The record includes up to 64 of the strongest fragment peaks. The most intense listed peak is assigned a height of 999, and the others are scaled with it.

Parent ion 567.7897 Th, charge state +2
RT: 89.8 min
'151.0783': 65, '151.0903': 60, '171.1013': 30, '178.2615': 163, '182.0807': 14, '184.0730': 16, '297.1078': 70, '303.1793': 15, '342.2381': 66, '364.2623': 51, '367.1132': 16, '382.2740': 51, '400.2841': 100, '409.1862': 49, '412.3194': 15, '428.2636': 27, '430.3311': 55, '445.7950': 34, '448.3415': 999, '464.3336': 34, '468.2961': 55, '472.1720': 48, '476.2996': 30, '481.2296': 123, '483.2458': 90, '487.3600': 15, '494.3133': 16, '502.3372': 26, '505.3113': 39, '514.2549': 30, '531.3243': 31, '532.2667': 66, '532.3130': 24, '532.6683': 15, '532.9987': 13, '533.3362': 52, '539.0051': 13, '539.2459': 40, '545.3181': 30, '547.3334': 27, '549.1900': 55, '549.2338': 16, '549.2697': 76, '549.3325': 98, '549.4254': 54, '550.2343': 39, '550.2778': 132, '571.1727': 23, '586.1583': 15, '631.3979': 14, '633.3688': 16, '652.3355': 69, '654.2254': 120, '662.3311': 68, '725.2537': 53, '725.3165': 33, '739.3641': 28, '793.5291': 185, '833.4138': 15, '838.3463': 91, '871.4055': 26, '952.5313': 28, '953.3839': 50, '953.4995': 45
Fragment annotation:
mz,ion
182.0807,y1
483.2458,y4
539.2459,b4
652.3355,b5
739.3641,b6
953.4995,b8
Possible peptides:
- LFYDLSTLY - highly likely
Mods: none
Molecular formula: C56H79N9O16
Calculated monoisotopic mass: 1133.5645 Da
Mass error: +0.3 ppm
Cleavages seen: 4 of 8
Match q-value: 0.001
Protein's organism: Homo sapiens
Observed mass: 1133.565 Da

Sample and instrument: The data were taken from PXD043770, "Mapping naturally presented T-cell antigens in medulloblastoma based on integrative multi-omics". Taxonomy: Homo sapiens. Protease digestion: not performed. Mass spectrometer Orbitrap Fusion Lumos, fragmentation CID.